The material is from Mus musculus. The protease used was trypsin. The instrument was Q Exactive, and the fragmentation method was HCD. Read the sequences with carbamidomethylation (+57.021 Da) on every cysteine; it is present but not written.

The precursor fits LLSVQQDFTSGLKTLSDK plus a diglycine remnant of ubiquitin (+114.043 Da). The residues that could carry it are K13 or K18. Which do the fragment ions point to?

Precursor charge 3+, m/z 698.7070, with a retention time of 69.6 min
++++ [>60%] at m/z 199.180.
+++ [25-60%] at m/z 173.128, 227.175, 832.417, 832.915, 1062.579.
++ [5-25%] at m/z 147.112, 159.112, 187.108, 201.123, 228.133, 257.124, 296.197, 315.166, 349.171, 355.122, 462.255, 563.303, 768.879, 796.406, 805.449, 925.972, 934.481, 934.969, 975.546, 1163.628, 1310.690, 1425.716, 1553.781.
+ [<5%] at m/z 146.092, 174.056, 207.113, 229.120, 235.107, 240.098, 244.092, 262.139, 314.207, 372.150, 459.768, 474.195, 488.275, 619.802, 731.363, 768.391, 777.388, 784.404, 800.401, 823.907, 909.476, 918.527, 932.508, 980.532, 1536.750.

Checked against y3+ at 349.171, y4+ at 462.255 and y5+ at 563.303: K13 fits, no fit for K18. So it is K13: LLSVQQDFTSGLK(gg)TLSDK.

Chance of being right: 0.99
Peaks accounted for: 147.112 -> y1+ | 262.139 -> y2+ | 349.171 -> y3+ | 462.255 -> y4+ | 563.303 -> y5+ | 805.449 -> y6+ | 918.527 -> y7+ | 459.768 -> y7++ | 975.546 -> y8+ | 488.275 -> y8++ | 1062.579 -> y9+ | 1163.628 -> y10+ | 1310.690 -> y11+ | 1425.716 -> y12+ | 1553.781 -> y13+ | 777.388 -> y13++ | 934.481 -> y16++ | 227.175 -> b2+ | 314.207 -> b3+ | 1536.750 -> y13-NH3+ | 768.391 -> y13-H2O++ | 768.879 -> y13-NH3++ | 832.417 -> y14-H2O++ | 832.915 -> y14-NH3++ | 296.197 -> b3-H2O+ | 199.180 -> a2+ | 159.112 -> SV-CO internal | 173.128 -> LS-CO internal | 187.108 -> SV internal | 201.123 -> LS internal | 228.133 -> VQ internal | 244.092 -> QD internal | 257.124 -> QQ internal | 315.166 -> SVQ internal | 372.150 -> QQD internal